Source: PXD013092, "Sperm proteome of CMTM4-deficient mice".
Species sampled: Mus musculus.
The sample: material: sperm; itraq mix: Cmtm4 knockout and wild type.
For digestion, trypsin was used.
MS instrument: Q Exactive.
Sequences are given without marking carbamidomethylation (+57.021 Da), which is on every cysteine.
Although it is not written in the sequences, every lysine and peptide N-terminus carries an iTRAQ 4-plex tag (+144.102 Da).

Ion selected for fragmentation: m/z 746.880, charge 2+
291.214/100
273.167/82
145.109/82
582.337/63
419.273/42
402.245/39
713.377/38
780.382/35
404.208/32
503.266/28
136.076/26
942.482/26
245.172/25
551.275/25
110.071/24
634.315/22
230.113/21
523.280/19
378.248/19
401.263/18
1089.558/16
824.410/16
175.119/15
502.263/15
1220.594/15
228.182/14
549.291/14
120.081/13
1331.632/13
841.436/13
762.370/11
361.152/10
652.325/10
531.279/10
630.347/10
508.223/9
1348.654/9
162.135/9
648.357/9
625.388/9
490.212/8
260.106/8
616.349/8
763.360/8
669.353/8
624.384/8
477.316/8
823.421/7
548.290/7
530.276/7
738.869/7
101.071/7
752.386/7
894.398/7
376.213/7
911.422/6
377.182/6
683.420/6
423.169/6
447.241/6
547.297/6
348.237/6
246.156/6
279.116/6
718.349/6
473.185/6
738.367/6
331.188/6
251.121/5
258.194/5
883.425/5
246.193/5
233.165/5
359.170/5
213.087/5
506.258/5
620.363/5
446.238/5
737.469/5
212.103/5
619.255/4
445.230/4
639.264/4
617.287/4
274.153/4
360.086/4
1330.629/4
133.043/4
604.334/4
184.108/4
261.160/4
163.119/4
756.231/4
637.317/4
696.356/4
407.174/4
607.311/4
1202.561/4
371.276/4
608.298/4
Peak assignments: 101.071 [imm Q]; 120.081 [imm F]; 136.076 [imm Y]; 145.109 [intact tag]; 212.103 [TQ-H2O internal]; 230.113 [TQ internal]; 245.172 [a1]; 251.121 [MF-CO internal]; 260.106 [QM internal]; 273.167 [b1]; 279.116 [MF internal]; 291.214 [y1]; 359.170 [FTQ-H2O internal]; 361.152 [TQM internal]; 376.213 [a2]; 377.182 [FTQ internal]; 401.263 [y2-H2O]; 402.245 [y2-NH3]; 404.208 [b2]; 419.273 [y2]; 423.169 [QMY internal]; 508.223 [MFTQ internal]; 523.280 [a3]; 551.275 [b3]; 582.337 [y3]; 634.315 [b4-H2O]; 652.325 [b4]; 696.356 [y4-NH3]; 713.377 [y4]; 738.367 [precursor-NH3^2]; 738.869 [precursor-NH3^2 13C]; 752.386 [a5]; 762.370 [b5-H2O]; 763.360 [b5-NH3]; 780.382 [b5]; 824.410 [y5-NH3]; 841.436 [y5]; 883.425 [a6]; 894.398 [b6-NH3]; 911.422 [b6]; 942.482 [y6]; 1089.558 [y7]; 1220.594 [y8]
Putative IDs:
  QMFTQMYQK	almost certain, 99%
Modified residues: only the fixed ones; Formula: C61[13C]6H105N15[15N]2O17S2; Theoretical neutral mass: 1491.7458 Da; Bond coverage: 8 of 8; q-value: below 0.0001; Neutral mass: 1491.745 Da; Residues whose order the peaks leave open: none